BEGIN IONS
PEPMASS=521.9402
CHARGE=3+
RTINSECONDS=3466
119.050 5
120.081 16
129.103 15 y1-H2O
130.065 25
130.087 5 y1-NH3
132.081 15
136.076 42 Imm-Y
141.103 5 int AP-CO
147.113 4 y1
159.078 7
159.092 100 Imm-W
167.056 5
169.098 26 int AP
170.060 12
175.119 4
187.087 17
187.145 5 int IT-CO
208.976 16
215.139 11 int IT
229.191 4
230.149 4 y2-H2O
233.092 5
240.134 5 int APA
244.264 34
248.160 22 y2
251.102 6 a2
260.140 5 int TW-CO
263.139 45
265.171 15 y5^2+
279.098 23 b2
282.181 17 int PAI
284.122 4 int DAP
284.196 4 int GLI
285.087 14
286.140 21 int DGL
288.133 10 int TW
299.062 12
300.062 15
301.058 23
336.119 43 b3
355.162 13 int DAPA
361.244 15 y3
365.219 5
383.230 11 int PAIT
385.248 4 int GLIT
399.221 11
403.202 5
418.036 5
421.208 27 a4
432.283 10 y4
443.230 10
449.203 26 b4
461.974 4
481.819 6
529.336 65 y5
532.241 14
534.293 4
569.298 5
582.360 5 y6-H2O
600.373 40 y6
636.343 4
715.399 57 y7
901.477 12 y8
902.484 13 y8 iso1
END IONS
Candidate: YDGLITWDAPAITK
Confidence in the match: very strong, 99%
Runners-up: none
Modifications: none | Elemental formula: C73H110N16O22 | Calculated mass: 1562.7981 Da | Matched intensity: 67% | Bond coverage: 11 of 13 | Order not fixed by the main ion series: Y1-D2, I5-T6

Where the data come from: The analysed material came from Homo sapiens. Digest: trypsin. Fragmentation = HCD.